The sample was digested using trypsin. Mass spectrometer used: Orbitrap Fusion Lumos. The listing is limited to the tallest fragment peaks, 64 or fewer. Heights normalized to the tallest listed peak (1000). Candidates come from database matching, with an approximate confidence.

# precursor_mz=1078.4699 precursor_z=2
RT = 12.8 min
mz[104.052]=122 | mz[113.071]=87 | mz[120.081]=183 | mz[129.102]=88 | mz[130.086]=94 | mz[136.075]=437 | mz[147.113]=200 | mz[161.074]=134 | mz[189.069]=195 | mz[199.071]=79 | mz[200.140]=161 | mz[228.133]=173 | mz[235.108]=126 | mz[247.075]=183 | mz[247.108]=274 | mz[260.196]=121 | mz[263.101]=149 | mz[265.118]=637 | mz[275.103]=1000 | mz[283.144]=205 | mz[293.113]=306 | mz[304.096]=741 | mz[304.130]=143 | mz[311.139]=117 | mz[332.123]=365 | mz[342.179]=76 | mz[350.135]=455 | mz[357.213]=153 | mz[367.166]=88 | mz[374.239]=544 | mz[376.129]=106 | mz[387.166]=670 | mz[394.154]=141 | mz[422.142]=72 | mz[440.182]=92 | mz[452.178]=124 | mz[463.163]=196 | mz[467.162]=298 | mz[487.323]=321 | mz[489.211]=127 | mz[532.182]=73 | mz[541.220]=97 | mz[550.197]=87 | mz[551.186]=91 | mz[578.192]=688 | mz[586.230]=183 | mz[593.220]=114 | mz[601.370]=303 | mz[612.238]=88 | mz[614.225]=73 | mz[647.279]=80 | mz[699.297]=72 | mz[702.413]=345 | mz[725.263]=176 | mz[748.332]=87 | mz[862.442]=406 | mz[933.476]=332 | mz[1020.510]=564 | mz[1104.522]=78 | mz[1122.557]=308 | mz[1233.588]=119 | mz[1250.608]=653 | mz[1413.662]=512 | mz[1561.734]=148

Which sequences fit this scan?
EYGMDFYETSAC[Carbamidomethyl]TNLNIK
Match confidence: confident, 99%

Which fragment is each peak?
- 147.113: y(1)
- 260.196: y(2)
- 374.239: y(3)
- 487.323: y(4)
- 601.370: y(5)
- 702.413: y(6)
- 862.442: y(7)
- 933.476: y(8)
- 1020.510: y(9)
- 1250.608: y(11)
- 1413.662: y(12)
- 293.113: b(2)
- 350.135: b(3)
- 129.102: y(1)-H2O
- 130.086: y(1)-NH3
- 357.213: y(3)-NH3
- 1104.522: y(10)-NH3
- 1233.588: y(11)-NH3
- 275.103: b(2)-H2O
- 332.123: b(3)-H2O
- 463.163: b(4)-H2O
- 578.192: b(5)-H2O
- 725.263: b(6)-H2O
- 265.118: a(2)
- 161.074: int GM-CO
- 189.069: int GM
- 200.140: int NL-CO
- 228.133: int NL
- 235.108: int DF-CO
- 247.075: int MD
- 263.101: int DF
- 283.144: int FY-CO
- 304.096: int GMD
- 311.139: int FY
- 342.179: int NLN
- 376.129: int C[Carbamidomethyl]TN
- 440.182: int FYE
- 467.162: int YGMD
- 489.211: int C[Carbamidomethyl]TNL
- 104.052: M immonium
- 120.081: F immonium
- 136.075: Y immonium

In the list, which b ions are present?
b2 and b3.